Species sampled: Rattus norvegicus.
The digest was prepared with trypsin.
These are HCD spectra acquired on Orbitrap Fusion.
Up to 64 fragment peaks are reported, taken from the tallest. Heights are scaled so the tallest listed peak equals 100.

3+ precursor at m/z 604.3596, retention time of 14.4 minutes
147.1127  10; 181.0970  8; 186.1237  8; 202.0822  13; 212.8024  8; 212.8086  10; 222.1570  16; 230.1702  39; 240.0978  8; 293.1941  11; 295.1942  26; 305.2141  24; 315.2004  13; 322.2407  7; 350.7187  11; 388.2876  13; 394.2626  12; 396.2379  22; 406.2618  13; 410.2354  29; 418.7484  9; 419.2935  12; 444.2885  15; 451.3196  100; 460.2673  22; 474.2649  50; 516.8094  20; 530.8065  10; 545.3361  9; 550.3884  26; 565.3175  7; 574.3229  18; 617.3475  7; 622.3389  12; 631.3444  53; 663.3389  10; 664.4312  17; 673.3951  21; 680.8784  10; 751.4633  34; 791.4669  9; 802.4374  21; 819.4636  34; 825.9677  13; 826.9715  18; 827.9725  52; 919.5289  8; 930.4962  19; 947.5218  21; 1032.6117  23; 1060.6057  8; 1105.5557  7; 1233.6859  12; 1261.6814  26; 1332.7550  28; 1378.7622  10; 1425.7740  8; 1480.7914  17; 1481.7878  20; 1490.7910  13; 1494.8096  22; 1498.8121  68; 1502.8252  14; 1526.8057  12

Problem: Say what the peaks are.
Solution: 451.3196: y1, 550.3884: y2, 664.4312: y3, 751.4633: y4, 819.4636: b4, 410.2354: b4++, 947.5218: b5, 474.2649: b5++, 1060.6057: b6, 530.8065: b6++, 574.3229: b7++, 1261.6814: b8, 631.3444: b8++, 680.8784: b9++, 1332.7550: y9-H2O, 545.3361: b2-NH3, 673.3951: b3-NH3, 802.4374: b4-NH3, 930.4962: b5-NH3, 565.3175: b7-H2O++, 622.3389: b8-H2O++, 791.4669: a4, 919.5289: a5, 1032.6117: a6, 1233.6859: a8, 202.0822: internal SN, 305.2141: intact tag

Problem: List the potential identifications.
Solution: [TMTpro]-RTQEQISNVK[TMTpro]
P(correct): 0.99